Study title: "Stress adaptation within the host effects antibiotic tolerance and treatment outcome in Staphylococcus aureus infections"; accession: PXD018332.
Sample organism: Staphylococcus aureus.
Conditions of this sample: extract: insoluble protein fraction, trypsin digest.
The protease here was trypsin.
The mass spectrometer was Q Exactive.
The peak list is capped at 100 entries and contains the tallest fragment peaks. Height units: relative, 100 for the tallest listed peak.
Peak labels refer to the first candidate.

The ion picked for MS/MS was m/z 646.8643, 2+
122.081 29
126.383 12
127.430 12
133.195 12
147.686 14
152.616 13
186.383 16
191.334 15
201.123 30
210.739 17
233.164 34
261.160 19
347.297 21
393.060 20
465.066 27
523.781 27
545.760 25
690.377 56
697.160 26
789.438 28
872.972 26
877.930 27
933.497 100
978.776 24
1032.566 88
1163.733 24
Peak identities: y7 = 789.438, y9 = 933.497, y10 = 1032.566, b2 = 261.160, b7 = 690.377, a2 = 233.164, internal SI = 201.123
Matches:
1. FIVGSVSESIVR, 0.90
Molecular formula: C58H97N15O18 | Matched intensity: 48% | Bond coverage: 4 of 11 | From protein: Putative universal stress protein SAV1710 (SAV1710, Q99TF3) | Protein positions: 122-133 | Observed mass: 1291.714 Da | Order not shown by the fragments: F1-I2, G4-S5, V6-S7, E8-R12